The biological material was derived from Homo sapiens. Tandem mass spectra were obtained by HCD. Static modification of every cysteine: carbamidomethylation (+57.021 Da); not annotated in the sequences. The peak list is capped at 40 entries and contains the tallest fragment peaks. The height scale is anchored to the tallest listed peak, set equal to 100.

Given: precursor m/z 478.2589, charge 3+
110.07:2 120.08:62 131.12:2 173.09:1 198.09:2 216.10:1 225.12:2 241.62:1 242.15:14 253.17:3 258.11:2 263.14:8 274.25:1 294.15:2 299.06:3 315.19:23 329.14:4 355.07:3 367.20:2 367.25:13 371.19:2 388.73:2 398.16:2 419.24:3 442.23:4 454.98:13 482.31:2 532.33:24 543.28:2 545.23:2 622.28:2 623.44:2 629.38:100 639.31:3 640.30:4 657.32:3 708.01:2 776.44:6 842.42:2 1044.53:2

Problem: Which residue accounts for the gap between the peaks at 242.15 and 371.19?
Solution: Delta = 129.04; match: glutamate (E) (residue mass 129.04).

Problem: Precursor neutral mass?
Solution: The m/z less the proton mass (1.00728), all multiplied by 3, is 1431.755 Da.

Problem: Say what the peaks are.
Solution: 263.14 [y2 +PF]; 419.24 [y3 +R]; 532.33 [y4 +L]; 629.38 [y5 +P]; 315.19 [y5^2+]; 776.44 [y6 +F]; 388.73 [y6^2+]; 242.15 [b2 +LQ]; 371.19 [b3 +E]; 442.23 [b4 +A]; 543.28 [b5 +T]; 657.32 [b6 +N]; 225.12 [b2-17]; 639.31 [b6-18]; 640.30 [b6-17]; 173.09 [int. AT]; 198.09 [int. TN-18]; 216.10 [int. TN]; 258.11 [int. QE]; 329.14 [int. QEA]; 367.25 [int. PLR]; 120.08 [F immonium]

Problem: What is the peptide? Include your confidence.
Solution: LQEATNFPLRPF
Posterior probability: 0.99